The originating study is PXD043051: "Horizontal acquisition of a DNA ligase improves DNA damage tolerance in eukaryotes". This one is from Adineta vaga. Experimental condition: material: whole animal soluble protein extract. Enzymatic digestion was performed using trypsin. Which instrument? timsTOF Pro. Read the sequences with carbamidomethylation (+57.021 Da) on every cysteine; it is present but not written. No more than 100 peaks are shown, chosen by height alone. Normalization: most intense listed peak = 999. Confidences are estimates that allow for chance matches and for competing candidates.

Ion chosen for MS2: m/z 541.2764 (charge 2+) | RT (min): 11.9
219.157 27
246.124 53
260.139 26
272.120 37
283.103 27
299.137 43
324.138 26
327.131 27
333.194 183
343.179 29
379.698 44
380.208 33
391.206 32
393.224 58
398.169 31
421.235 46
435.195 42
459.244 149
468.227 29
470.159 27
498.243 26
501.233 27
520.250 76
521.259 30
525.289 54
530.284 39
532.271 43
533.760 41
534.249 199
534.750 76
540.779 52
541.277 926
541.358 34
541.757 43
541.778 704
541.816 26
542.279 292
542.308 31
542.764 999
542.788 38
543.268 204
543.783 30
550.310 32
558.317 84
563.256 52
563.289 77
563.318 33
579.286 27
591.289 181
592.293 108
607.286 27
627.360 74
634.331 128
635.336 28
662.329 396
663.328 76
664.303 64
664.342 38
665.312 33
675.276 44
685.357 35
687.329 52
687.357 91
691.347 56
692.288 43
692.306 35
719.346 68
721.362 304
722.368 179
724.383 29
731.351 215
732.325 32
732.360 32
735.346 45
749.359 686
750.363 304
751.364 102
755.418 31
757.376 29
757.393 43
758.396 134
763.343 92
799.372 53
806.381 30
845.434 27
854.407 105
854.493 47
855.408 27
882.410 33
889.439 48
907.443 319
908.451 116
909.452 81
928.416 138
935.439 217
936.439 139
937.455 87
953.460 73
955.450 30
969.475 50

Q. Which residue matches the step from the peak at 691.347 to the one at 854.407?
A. The match is tyrosine (Y): gap 163.060, residue mass 163.063.

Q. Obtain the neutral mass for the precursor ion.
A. From (m/z − 1.00728) × 2 we get 1080.538 Da.

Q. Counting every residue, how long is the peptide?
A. 9 residues long.

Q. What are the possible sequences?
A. ARYEAASWK, 99%

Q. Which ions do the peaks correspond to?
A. 333.194 y2 +WK | 691.347 y6 | 854.407 y7 +Y | 391.206 b3 +ARY | 520.250 b4 +E | 591.289 b5 +A | 662.329 b6 +A | 749.359 b7 +S | 935.439 b8 +W | 468.227 b8^2+ | 731.351 b7-H2O | 732.325 b7-NH3 | 634.331 a6 | 721.362 a7 | 907.443 a8 | 532.271 precursor-H2O^2+ | 541.277 precursor^2+ | 521.259 b4 isotope | 541.778 precursor^2+ isotope | 542.279 precursor^2+ 2nd isotope | 592.293 b5 isotope | 635.336 a6 isotope | 663.328 b6 isotope | 722.368 a7 isotope | 732.360 b7-H2O isotope | 750.363 b7 isotope | 751.364 b7 2nd isotope | 855.408 y7 isotope | 908.451 a8 isotope | 909.452 a8 2nd isotope | 936.439 b8 isotope

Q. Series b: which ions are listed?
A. b3, b4, b5, b6, b7 and b8.